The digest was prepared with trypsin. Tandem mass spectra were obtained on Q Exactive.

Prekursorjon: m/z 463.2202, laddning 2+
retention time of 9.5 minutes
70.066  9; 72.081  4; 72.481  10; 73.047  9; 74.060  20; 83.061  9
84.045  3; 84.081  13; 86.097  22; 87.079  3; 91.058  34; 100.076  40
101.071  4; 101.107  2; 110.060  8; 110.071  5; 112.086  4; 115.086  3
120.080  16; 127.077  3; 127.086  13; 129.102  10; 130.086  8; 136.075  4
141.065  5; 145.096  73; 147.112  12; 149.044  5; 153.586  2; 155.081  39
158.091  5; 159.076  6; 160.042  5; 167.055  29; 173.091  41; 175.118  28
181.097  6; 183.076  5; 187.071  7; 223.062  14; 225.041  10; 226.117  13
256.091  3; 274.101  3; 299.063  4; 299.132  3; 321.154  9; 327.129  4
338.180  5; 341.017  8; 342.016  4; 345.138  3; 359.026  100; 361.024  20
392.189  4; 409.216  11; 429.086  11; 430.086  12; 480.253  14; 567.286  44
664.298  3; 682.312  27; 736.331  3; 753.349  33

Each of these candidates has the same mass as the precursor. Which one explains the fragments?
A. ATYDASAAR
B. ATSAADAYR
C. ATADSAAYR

Candidate C. Matched b and y fragment ions: 3 for A, 5 for B and 8 for C.

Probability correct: 99%
Ions assigned:
145.096 → a2
567.286 → y5
173.091 → b2
155.081 → b2-H2O
753.349 → y7
175.118 → y1
682.312 → y6
74.060 → imm T
480.253 → y4
226.117 → b3-H2O
409.216 → y3
321.154 → y2-NH3
187.071 → int(AD)
159.076 → int(SA)
338.180 → y2
141.065 → int(SA-H2O)
158.091 → y1-NH3
392.189 → y3-NH3
136.075 → imm Y
112.086 → imm R-NH3
345.138 → int(ADSA)
256.091 → int(ADS-H2O)
274.101 → int(ADS)
664.298 → y6-H2O